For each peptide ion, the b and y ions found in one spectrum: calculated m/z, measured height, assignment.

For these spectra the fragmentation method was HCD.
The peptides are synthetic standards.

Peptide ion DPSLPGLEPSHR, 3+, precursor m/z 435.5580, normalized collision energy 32
496.263 : 1000 y4
446.735 : 389 y8(2+)
175.119 : 207 y1
795.411 : 183 y7
248.635 : 159 y4(2+)
399.210 : 145 y3
300.119 : 135 b3
892.464 : 121 y8
625.305 : 114 y5
213.087 : 91 b2
567.277 : 74 b6
738.389 : 66 y6
312.178 : 59 y2
413.203 : 54 b4
398.209 : 45 y7(2+)
680.361 : 31 b7

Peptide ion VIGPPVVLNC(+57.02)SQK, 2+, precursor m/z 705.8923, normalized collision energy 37
1044.551 : 1000 y9
749.361 : 626 y6
848.429 : 621 y7
571.305 : 496 y10(2+)
636.277 : 487 y5
522.234 : 301 y4
1198.625 : 246 y11
947.498 : 237 y8
213.160 : 207 b2
362.203 : 155 y3
522.779 : 146 y9(2+)
147.113 : 128 y1
270.181 : 101 b3
1141.603 : 95 y10
563.355 : 77 b6
275.171 : 55 y2
464.287 : 40 b5
367.234 : 20 b4
599.816 : 7 y11(2+)

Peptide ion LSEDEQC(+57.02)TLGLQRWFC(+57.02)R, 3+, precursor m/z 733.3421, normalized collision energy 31
1042.968 : 1000 y16(2+)
934.930 : 832 y14(2+)
999.451 : 812 y15(2+)
748.866 : 608 y11(2+)
877.417 : 537 y13(2+)
812.895 : 523 y12(2+)
561.785 : 249 y8(2+)
668.851 : 240 y10(2+)
201.123 : 204 b2
618.327 : 122 y9(2+)
445.193 : 44 b4
668.297 : 41 y4
175.119 : 40 y1
476.732 : 35 y6(2+)
533.274 : 35 y7(2+)
412.703 : 22 y5(2+)
574.235 : 21 b5
330.166 : 8 b3